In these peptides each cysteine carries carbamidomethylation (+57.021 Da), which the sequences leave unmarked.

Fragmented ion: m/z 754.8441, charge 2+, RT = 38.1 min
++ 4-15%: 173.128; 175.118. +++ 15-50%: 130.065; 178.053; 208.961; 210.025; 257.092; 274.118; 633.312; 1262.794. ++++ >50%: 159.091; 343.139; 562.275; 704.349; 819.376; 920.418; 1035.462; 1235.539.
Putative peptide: WSSLDTDAAGGCIR
Match confidence: confident
Mods: only the fixed ones | Theoretical neutral mass: 1507.6725 Da | Precursor mass error: +0.7 ppm | Bonds covered: 7 of 13 | Protein: Dihydroxy-acid dehydratase (ilvD, A0A9R0U763) | Protein positions: 399-412 | Organism: Amycolatopsis mediterranei | Neutral mass: 1507.674 Da
Matched peaks:
159.091  W immonium
175.118  y1
274.118  b2
343.139  b3-H2O
562.275  y5
633.312  y6
704.349  y7
819.376  y8
920.418  y9

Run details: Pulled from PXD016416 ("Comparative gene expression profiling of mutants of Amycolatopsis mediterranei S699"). The sample derives from Amycolatopsis mediterranei S699. The sample: material: cells. Proteolysis: trypsin. The data come from Q Exactive.